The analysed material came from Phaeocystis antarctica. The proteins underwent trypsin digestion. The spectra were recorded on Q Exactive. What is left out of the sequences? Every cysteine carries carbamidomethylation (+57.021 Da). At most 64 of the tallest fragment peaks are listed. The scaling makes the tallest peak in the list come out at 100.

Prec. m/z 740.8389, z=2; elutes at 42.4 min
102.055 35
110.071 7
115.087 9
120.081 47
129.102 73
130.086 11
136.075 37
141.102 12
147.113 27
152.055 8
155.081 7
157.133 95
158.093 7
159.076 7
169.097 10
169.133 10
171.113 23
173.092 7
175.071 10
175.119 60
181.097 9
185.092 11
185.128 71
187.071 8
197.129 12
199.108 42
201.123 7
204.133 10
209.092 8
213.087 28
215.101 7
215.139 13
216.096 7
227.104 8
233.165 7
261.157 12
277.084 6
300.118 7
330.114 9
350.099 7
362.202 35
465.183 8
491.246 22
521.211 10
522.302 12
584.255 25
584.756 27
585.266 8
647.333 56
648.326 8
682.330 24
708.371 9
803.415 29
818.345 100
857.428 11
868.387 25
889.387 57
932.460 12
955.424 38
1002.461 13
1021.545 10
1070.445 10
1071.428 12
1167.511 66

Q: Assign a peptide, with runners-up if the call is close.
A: AIEPDSGECAYLR
Conf.: 0.99
Competing matches: none in contention

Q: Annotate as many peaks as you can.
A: 175.119 (y1); 522.302 (y4); 682.330 (y5); 868.387 (y7); 955.424 (y8); 1070.445 (y9); 1167.511 (y10); 584.255 (y10^2); 185.128 (b2); 158.093 (y1-NH3); 157.133 (a2); 300.118 (internal-PDS); 102.055 (immonium E); 136.075 (immonium Y); 584.756 (y10^2 iso1)